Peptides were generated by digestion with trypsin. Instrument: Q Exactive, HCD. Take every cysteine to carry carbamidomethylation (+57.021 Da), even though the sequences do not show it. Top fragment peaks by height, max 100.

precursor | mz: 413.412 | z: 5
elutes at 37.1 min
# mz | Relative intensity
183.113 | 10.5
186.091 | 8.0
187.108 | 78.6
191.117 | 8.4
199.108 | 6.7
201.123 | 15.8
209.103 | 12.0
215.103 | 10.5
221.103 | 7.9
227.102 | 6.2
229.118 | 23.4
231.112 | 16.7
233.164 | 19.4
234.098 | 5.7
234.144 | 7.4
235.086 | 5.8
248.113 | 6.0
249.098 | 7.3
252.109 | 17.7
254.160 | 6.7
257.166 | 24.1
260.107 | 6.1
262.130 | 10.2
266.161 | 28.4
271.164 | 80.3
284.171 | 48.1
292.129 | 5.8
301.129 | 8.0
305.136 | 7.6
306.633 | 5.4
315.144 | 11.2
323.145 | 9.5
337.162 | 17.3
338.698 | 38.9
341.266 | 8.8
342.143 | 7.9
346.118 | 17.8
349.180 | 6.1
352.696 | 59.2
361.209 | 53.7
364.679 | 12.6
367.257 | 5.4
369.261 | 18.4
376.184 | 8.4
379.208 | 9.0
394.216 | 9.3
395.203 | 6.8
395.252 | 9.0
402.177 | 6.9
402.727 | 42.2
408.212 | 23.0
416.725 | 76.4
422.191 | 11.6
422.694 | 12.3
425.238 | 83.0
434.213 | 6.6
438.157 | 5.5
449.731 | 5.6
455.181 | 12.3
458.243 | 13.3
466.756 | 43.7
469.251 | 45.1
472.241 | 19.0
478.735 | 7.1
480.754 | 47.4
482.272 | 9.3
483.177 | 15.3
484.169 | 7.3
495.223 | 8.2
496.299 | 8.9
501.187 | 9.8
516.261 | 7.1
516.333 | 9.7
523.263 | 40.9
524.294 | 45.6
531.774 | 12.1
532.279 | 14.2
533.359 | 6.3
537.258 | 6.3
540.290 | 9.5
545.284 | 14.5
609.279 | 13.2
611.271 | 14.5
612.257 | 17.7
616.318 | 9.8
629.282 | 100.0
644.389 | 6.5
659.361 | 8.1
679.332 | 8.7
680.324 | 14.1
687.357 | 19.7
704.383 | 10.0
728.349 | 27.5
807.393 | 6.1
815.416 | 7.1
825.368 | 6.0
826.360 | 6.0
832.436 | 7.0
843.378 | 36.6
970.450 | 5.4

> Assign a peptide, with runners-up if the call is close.
RRVEYQQFLDVCGQHK
Match probability: 0.99

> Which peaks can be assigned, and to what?
y5 at 629.282 | b4^2 at 271.164 | int. DV-28 at 187.108 | b6^2 at 416.725 | b5^2 at 352.696 | y2 at 284.171 | b7^2 at 480.754 | b4-17 at 524.294 | y4 at 469.251 | y7 at 843.378 | y2-18 at 266.161 | y6 at 728.349 | int. VE at 229.118 | b6-17^2 at 408.212 | b5-17 at 687.357 | b7-17^2 at 472.241 | int. CGQ at 346.118 | y5-17 at 612.257 | int. VE-28 at 201.123 | int. CGQH at 483.177 | b8-18^2 at 545.284 | y11^2 at 680.324 | y6^2 at 364.679 | y7^2 iso1 at 422.694 | y7^2 at 422.191 | y5^2 at 315.144 | int. DV at 215.103 | b5 at 704.383 | int. GQH at 323.145 | y3-18 at 394.216 | b3-17 at 395.252 | int. FLD at 376.184 | y8^2 at 478.735 | b6-17 at 815.416 | b6 at 832.436 | y3-17 at 395.203 | int. VC at 260.107 | y7-18 at 825.368 | int. YQ at 292.129 | y5-17^2 at 306.633
Likely co-fragmented peptide: HAAGYGGHLPEYQYHFGR (5+, m/z 412.80): b2 at 209.103 | b4 at 337.162 | y3 at 379.208 | y5 at 679.332 | y6 at 807.393 | y7 at 970.450